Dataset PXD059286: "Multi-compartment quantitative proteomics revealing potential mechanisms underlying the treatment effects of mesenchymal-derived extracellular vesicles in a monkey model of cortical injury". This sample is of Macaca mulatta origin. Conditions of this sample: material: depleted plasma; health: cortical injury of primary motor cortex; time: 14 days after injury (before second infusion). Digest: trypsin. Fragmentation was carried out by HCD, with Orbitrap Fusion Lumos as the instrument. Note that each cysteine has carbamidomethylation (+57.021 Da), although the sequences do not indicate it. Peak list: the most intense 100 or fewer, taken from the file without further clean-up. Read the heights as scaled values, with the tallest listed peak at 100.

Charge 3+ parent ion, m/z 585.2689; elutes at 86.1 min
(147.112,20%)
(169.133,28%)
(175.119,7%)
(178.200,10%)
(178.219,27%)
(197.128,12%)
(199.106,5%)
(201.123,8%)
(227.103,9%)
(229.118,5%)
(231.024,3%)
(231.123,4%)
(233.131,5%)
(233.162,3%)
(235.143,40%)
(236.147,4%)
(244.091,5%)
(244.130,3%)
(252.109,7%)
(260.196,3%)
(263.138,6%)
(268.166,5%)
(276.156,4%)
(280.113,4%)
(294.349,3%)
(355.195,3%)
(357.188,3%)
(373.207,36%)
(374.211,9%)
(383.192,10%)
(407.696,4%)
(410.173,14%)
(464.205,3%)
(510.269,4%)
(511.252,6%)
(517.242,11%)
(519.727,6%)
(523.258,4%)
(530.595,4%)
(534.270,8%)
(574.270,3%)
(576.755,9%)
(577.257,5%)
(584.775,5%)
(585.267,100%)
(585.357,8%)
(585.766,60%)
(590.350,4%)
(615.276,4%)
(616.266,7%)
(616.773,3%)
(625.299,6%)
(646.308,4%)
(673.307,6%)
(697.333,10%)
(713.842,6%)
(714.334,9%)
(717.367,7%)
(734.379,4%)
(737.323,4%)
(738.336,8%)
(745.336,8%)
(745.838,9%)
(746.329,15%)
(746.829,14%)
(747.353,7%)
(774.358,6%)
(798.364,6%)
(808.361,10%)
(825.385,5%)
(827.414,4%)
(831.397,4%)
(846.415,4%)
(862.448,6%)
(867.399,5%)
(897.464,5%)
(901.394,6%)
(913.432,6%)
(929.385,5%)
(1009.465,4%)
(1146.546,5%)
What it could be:
  YVM(+15.99)LPVADQYNCIK + an aluminium ion in place of three protons (+23.958 Da) (site open) (90%)
Annotation:
147.112	y1
260.196	y2
534.270	y4
697.333	y5
825.385	y6
616.266	y10++
746.329	y12++
263.138	b2
410.173	b3
523.258	b4
517.242	y4-NH3
808.361	y6-NH3
714.334	y12-CH4SO++
737.323	y12-H2O++
235.143	a2
585.267	precursor+++
268.166	internal PVA
236.147	a2 isotope
616.773	y10++ isotope
746.829	y12++ isotope